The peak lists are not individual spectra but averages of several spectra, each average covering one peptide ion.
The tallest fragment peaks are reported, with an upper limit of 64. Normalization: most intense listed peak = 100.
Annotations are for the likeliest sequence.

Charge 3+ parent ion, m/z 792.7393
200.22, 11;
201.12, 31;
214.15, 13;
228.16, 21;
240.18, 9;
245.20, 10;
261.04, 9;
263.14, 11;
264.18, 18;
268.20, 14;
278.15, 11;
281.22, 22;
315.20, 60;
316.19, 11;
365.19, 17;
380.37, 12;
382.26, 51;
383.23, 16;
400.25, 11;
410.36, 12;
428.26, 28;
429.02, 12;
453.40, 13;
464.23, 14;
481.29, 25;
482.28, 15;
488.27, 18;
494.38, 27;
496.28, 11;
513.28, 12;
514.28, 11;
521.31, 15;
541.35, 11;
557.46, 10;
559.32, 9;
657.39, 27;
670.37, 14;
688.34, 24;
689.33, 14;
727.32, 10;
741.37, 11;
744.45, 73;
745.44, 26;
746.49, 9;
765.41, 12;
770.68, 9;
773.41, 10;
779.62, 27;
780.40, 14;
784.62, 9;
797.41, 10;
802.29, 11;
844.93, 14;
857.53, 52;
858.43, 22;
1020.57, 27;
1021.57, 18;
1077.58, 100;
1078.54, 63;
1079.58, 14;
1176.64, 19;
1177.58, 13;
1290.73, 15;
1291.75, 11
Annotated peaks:
488.27  y4
857.53  y7 +L[Label:13C(6)]SY
1020.57  y8 +Y
1077.58  y9 +G
1176.64  y10 +V
1290.73  y11 +N
779.62  y14^2 +PGL
844.93  y15^2 +M
201.12  b2 +SI
315.20  b3 +N
428.26  b4 +L
559.32  b5 +M
688.34  b6 +E
400.25  a4
689.33  b6 isotope
858.43  y7 isotope
1021.57  y8 isotope
1078.54  y9 isotope
1177.58  y10 isotope
1291.75  y11 isotope
Potential peptides:
1) SINLMEMPGLNVGYL[Label:13C(6)]SYNVQK	firm
Modified residues: a heavy SILAC label on L15
Elemental formula: C99[13C]6H168N26O32S2
Intensity explained: 45%
Bond coverage: 12 of 20
Residues whose order the peaks leave open: S1-I2, P8-L10, L15-Y17, N18-K21

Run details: The sample was obtained from Escherichia coli. The method of fragmentation was HCD. The fragment scans are low resolution (about ±0.5 m/z).